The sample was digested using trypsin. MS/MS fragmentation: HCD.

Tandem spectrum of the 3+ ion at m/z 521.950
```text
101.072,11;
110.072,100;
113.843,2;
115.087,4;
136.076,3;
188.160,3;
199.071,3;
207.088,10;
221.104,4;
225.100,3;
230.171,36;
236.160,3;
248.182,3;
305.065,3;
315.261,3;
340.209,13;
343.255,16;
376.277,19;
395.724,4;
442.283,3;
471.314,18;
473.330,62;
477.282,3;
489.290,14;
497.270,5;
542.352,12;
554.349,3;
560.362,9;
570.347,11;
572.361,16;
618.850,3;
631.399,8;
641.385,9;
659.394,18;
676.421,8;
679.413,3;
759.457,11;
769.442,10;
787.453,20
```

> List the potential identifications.
[TMT6plex]-LQTSQHS[Phospho]PK[TMT6plex]
Confidence: 0.99

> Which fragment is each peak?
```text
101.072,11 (imm(Q));
110.072,100 (imm(H));
113.843,2 (?);
115.087,4 (?);
136.076,3 (?);
188.160,3 (?);
199.071,3 (?);
207.088,10 (?);
221.104,4 (?);
225.100,3 (?);
230.171,36 (whole tag);
236.160,3 (?);
248.182,3 (?);
305.065,3 (HS[Phospho] internal);
315.261,3 (a1);
340.209,13 (y4-H3PO4^2+);
343.255,16 (b1);
376.277,19 (y1);
395.724,4 (?);
442.283,3 (?);
471.314,18 (b2);
473.330,62 (y2);
477.282,3 (?);
489.290,14 (precursor-H3PO4^3+);
497.270,5 (b7-H3PO4^2+);
542.352,12 (y3-H3PO4);
554.349,3 (b3-H2O);
560.362,9 (?);
570.347,11 (?);
572.361,16 (b3);
618.850,3 (?);
631.399,8 (a4);
641.385,9 (b4-H2O);
659.394,18 (b4);
676.421,8 (?);
679.413,3 (y4-H3PO4);
759.457,11 (a5);
769.442,10 (b5-H2O);
787.453,20 (b5)
```